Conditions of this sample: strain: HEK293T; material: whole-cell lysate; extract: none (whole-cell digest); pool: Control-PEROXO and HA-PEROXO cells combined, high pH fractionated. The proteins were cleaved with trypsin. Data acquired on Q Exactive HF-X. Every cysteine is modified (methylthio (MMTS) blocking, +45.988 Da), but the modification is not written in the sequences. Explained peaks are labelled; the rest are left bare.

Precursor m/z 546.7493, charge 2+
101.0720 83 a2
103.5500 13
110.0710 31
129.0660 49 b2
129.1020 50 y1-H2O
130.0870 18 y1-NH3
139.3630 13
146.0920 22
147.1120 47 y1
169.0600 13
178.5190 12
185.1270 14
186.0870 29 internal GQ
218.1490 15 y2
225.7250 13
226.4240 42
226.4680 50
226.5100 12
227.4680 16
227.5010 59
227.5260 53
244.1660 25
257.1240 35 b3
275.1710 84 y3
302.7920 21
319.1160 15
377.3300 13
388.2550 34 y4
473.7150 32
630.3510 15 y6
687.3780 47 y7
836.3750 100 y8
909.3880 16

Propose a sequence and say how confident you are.
AGQCGNQIGAK - secure, 99%

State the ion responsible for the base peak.
It is y8 at m/z 836.3750: the last 8 residues (CGNQIGAK), charge 1+.